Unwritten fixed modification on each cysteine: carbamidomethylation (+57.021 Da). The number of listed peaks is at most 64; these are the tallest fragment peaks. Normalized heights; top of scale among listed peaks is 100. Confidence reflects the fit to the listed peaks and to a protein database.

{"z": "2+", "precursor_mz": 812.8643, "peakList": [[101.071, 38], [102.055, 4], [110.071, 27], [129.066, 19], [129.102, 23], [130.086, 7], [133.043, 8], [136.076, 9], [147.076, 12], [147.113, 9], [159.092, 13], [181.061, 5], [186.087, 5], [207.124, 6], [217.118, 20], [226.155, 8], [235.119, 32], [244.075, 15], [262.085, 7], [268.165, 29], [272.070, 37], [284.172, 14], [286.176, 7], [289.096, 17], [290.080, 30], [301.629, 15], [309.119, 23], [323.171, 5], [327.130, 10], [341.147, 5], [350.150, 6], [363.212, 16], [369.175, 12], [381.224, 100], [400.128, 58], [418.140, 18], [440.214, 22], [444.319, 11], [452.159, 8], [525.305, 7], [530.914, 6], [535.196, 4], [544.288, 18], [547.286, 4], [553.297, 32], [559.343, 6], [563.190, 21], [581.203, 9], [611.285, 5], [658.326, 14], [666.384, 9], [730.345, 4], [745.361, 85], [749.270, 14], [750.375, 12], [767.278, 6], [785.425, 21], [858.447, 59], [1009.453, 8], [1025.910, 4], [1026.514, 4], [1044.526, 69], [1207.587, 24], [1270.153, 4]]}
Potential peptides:
1) ECQYWISNYPHK [99%]
Share of listed intensity explained: 70%
Bond coverage: 10 of 11
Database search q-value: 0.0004
Residues the ladder does not order: E1-C2
Assignments: 101.071 imm(Q), 102.055 a1, 110.071 imm(H), 129.102 y1-H2O, 130.086 y1-NH3, 133.043 imm(C(cam)), 136.076 imm(Y), 147.113 y1, 159.092 imm(W), 207.124 int. PH-CO, 235.119 int. PH, 262.085 a2, 272.070 b2-H2O, 284.172 y2, 289.096 int. CQ, 290.080 b2, 350.150 int. YW, 363.212 y3-H2O, 381.224 y3, 400.128 b3-H2O, 418.140 b3, 452.159 int. CQY, 544.288 y4, 563.190 b4-H2O, 581.203 b4, 658.326 y5, 745.361 y6, 749.270 b5-H2O, 767.278 b5, 858.447 y7, 1026.514 y8-H2O, 1044.526 y8, 1207.587 y9

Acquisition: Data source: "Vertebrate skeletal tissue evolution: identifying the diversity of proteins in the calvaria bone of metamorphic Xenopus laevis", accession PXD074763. Sample: Xenopus laevis. Recorded for this sample: material: calvaria bone (frontoparietal); time: stage NF60 (metamorphic tadpole). Digestion: trypsin. Measured on Q Exactive HF-X. Processing: isotope clusters collapsed and converted to charge 1; other peaks left as measured.